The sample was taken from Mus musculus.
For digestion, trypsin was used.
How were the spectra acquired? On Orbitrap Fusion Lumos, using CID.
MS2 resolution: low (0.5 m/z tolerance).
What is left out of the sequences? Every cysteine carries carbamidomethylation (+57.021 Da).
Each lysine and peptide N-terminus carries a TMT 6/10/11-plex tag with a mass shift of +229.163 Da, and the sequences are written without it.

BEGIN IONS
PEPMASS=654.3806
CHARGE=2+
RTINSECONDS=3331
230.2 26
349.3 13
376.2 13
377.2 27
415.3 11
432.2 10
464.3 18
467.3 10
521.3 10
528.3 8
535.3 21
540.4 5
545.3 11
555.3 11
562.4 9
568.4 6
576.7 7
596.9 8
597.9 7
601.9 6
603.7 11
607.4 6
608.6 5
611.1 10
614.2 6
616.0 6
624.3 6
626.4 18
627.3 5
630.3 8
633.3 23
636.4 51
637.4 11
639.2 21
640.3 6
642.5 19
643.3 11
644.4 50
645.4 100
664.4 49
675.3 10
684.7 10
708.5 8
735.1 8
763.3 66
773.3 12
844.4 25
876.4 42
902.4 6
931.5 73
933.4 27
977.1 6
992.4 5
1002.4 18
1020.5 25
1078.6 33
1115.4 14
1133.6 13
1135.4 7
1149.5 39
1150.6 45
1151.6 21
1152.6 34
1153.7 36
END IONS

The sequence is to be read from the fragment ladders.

The precursor ion (m/z 654.3806, charge 2+) has a neutral mass of 1306.747 Da.

y series, read from the C-terminus, starting from water plus a proton (19.018):
y 432.2: +413.2 = a gap, not read here
y 545.3: +113.1 = L/I
y 644.4: +99.1 = V
y 773.3: +128.9 = E
y 844.4: +71.1 = A
y 931.5: +87.1 = S
Spacing between the final y ion and MH+: 376.3 = F with the terminal +229.16

b ions, from the N-terminus, starting at a proton (1.007):
b1 377.2: +376.2 = F with the terminal +229.16
b2 464.3: +87.1 = S
b3 535.3: +71.0 = A
b4 664.4: +129.1 = E
b5 763.3: +98.9 = V
b6 876.4: +113.1 = L/I
b7 933.4: +57.0 = G
b8 1020.5: +87.1 = S
b9 1133.6: +113.1 = L/I
Step from the last b ion to MH+ less water: 156.1 = R

The matched peptide is FSAEVLGSLR, calculated mass 1306.745 Da. The mass differences alone cannot distinguish L from I.

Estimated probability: 0.99
Labelled peaks:
645.4 → precursor-H2O²⁺
931.5 → y9
763.3 → b5
636.4 → a4
644.4 → y6
664.4 → b4
876.4 → b6
933.4 → b7
377.2 → b1
844.4 → y8
1020.5 → b8
535.3 → b3
626.4 → y6-H2O
464.3 → b2
1002.4 → b8-H2O
349.3 → a1
1133.6 → b9
773.3 → y7
545.3 → y5
432.2 → y4
528.3 → y5-NH3